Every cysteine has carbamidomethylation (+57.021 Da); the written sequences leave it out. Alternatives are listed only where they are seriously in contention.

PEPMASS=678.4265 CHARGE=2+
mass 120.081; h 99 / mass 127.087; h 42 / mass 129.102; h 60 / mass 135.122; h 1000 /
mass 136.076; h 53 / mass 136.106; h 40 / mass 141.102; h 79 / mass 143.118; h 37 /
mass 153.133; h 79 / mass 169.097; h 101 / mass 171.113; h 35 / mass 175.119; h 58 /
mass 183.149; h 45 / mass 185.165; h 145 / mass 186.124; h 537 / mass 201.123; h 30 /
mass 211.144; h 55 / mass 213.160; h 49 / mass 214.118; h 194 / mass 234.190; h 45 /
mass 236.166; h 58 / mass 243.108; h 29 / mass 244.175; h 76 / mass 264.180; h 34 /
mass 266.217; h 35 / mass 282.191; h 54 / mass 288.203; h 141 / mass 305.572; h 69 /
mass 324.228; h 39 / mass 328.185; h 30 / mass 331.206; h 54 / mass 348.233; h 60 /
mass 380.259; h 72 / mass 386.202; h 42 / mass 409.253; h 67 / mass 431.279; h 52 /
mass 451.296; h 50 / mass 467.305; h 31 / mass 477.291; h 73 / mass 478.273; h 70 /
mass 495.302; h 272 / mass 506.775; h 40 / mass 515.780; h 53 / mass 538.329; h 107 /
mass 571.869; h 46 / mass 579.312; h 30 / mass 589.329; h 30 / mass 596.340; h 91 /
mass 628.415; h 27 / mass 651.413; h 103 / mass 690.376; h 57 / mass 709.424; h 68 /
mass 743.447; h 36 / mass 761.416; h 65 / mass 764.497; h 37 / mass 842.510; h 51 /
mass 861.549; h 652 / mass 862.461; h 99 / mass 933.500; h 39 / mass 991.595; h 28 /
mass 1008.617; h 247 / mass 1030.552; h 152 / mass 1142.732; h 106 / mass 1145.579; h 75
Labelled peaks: {"y1+": 153.133, "y2+": 266.217, "y3+": 380.259, "y4+": 451.296, "y5+": 538.329, "y6+": 651.413, "y7+": 764.497, "y8+": 861.549, "y8++": 431.279, "y9+": 1008.617, "y10+": 1142.732, "y10++": 571.869, "b2+": 214.118, "b3+": 348.233, "b4+": 495.302, "y1-H2O+": 135.122, "y1-NH3+": 136.106, "y9-NH3+": 991.595, "b3-NH3+": 331.206, "b4-H2O+": 477.291, "b4-NH3+": 478.273, "a2+": 186.124, "a4+": 467.305, "internal PI-CO": 183.149, "internal LS": 201.123, "internal PI": 211.144, "internal VK(+6)": 234.190, "internal K(+6)F": 282.191, "internal PIL": 324.228, "internal LSAN": 386.202, "internal PILSAN": 596.340, "imm. F": 120.081}
Suggested sequence: NVK(+6)FPILSANIK(+6), 99%
Calculated mass: 1354.8375 Da
Precursor mass error: +0.7 ppm
Matched intensity: 69%
Bond coverage: 10 of 11
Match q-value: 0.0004
Order not fixed by the main ion series: N1-V2

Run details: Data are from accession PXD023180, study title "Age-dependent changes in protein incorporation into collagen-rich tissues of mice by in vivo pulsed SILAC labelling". Sample from Mus musculus. Sample conditions: treatment: pulsed SILAC heavy lysine diet. Protease for the digest: trypsin. Fragmentation by HCD.